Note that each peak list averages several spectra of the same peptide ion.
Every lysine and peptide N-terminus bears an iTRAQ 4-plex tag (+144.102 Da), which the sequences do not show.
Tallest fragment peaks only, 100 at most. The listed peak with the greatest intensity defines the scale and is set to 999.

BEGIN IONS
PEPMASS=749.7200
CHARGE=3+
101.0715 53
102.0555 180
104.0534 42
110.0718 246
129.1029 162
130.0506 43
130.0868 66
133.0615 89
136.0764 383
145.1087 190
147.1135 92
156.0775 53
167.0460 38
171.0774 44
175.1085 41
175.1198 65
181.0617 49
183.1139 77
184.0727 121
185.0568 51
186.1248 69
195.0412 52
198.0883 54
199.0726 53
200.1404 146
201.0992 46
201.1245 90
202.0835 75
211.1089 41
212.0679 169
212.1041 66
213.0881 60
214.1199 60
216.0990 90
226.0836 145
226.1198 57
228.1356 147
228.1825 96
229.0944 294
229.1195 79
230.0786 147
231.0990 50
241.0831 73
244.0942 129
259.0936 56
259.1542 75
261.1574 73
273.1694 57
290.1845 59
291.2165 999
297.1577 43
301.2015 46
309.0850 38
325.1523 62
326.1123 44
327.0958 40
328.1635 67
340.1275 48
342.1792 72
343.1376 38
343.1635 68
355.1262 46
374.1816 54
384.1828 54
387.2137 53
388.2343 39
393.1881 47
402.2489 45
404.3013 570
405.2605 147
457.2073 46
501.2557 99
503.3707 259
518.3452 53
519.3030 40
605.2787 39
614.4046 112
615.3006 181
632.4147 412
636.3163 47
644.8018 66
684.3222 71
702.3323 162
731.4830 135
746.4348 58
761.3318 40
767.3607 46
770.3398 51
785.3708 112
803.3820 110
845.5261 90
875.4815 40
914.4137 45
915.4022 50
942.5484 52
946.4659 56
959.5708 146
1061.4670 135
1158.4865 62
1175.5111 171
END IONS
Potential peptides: {"QNNNSTEENINNVEVLK": "almost certain"}
Modified residues: only the fixed ones | Share of listed intensity explained: 47% | Backbone bonds with an ion: 15 of 16
Peak annotations:
  291.2165 y1+
  404.3013 y2+
  632.4147 y4+
  503.3707 y3+
  145.1087 tag ion
  615.3006 b4+
  102.0555 imm(E)
  1175.5111 b9+
  702.3323 b5+
  959.5708 y7+
  731.4830 y5+
  1061.4670 b8+
  785.3708 b6-H2O+
  614.4046 y4-H2O+
  803.3820 b6+
  501.2557 b3+
  845.5261 y6+
  342.1792 NIN internal
  684.3222 b5-H2O+
  343.1635 NVE internal
  328.1635 NNV internal
  325.1523 NVE-H2O internal
  1158.4865 b9-NH3+
  273.1694 b1+
  101.0715 imm(Q)
  387.2137 b2+
  942.5484 y7-NH3+
  915.4022 b7-NH3+
  457.2073 NNVE internal
  914.4137 b7-H2O+
  343.1376 NNN internal

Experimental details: This sample is of Plasmodium falciparum origin. Precursors were fragmented using HCD.